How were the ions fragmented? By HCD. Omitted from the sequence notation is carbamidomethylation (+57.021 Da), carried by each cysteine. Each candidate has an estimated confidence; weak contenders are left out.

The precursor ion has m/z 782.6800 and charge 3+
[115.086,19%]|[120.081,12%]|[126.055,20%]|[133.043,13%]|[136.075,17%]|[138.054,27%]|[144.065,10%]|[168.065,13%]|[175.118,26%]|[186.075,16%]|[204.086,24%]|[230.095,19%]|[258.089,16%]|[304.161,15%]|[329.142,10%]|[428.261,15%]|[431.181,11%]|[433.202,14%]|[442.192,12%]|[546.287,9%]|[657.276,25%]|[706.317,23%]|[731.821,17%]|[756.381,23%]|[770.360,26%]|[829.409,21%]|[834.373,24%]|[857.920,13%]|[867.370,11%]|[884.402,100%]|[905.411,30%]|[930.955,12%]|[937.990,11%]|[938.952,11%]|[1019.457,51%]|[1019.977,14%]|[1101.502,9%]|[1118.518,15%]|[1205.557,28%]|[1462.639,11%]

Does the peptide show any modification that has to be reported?
None.

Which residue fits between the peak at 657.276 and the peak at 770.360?
The peaks are 113.084 apart, matching leucine or isoleucine (L/I) with residue mass 113.084.

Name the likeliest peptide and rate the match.
CRNPELNPCSVNAQCIEER - 90%

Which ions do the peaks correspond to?
884.402 (b7) | 1019.457 (y8) | 905.411 (y7) | 1205.557 (y10) | 770.360 (b6) | 175.118 (y1) | 657.276 (b5) | 834.373 (y6) | 706.317 (y5) | 230.095 (PC-CO internal) | 731.821 (y12²⁺) | 258.089 (PC internal) | 304.161 (y2) | 1118.518 (y9) | 433.202 (y3) | 133.043 (a1) | 1462.639 (y12) | 867.370 (b7-NH3) | 431.181 (b3) | 329.142 (b5²⁺) | 1101.502 (y9-NH3) | 546.287 (y4)